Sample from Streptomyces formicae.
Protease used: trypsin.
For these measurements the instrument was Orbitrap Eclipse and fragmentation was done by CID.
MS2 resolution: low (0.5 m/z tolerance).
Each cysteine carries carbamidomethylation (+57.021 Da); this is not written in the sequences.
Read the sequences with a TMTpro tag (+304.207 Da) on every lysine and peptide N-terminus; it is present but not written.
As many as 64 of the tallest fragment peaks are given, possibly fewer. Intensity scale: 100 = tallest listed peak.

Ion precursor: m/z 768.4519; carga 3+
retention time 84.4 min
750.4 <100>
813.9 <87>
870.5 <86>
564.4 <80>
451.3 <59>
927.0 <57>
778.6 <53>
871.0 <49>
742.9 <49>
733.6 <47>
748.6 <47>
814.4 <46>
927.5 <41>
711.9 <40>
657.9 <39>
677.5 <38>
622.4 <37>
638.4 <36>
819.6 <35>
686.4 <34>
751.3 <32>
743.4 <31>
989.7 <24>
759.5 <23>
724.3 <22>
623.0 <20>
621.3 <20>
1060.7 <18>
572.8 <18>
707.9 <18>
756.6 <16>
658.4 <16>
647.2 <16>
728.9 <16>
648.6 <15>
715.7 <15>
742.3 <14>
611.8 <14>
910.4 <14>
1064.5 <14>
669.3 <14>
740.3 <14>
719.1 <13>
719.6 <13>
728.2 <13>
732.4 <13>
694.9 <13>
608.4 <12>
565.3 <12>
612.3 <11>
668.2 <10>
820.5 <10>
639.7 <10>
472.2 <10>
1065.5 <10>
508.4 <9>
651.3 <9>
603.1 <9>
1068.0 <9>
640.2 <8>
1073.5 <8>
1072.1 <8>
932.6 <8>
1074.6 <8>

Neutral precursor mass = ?
Neutral mass = 3 × (m/z − 1.00728) = 2302.334 Da.

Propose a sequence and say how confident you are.
AGTSMASPHVAGLAALIK
Chance of being right: 0.99
Other contenders: none

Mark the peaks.
b_15^2: 813.9
b_16^2: 870.5
y_2: 564.4
y_1: 451.3
b_17^2: 927.0
b_14^2: 778.6
b_13^2: 742.9
y_4: 748.6
b_11^2: 657.9
y_3: 677.5
b_10^2: 622.4
y_5: 819.6
b_12^2: 686.4
y_7: 989.7
b_4: 621.3
y_8: 1060.7
b_9^2: 572.8
b_7: 910.4
y_2 isotope: 565.3
y_5 isotope: 820.5
y_6: 932.6

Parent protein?
Secreted subtilisin-like protease (KY5_1732, A0A291Q4P7), residues 440 to 457.

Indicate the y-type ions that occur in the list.
y1, y2, y3, y4, y5, y6, y7 and y8.

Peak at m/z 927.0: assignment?
m/z 927.0 = b_17^2; the first 17 residues (AGTSMASPHVAGLAALI), charge 2+.

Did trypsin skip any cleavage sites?
None.